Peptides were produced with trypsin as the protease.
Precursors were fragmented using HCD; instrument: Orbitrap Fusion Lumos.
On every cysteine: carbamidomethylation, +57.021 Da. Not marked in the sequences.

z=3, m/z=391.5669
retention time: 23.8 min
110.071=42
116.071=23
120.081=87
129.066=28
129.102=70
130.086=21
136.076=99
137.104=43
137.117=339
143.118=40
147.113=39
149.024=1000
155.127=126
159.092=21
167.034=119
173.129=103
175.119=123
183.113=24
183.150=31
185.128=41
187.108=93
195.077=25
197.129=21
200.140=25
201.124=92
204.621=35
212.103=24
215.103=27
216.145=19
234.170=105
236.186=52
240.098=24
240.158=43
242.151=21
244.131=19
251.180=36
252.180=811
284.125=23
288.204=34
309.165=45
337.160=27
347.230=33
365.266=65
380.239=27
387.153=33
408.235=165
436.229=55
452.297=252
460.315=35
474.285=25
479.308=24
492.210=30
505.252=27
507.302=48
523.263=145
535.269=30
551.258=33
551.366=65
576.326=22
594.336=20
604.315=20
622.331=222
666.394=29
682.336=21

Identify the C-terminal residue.
K, lysine.

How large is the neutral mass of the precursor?
(m/z − 1.00728) × 3 = 1171.679 Da.

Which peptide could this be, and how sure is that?
VK[Label:13C(6)15N(2)]GDVDVSLPK[Label:13C(6)15N(2)], probability 99%

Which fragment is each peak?
137.117: y1-H2O
155.127: y1
204.621: b4++
234.170: y2-H2O
236.186: b2
252.180: y2
309.165: K[Label:13C(6)15N(2)]GD internal
365.266: y3
380.239: a4
387.153: GDVD internal
408.235: b4
452.297: y4
479.308: a5
507.302: b5
551.366: y5
594.336: a6
604.315: b6-H2O
622.331: b6
666.394: y6

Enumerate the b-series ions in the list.
b2, b4, b5 and b6.

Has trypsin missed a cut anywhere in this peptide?
Zero.

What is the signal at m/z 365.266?
For m/z 365.266, the assignment is y3: the last 3 residues (LPK), charge 1+.

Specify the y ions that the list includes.
y1, y2, y3, y4, y5 and y6.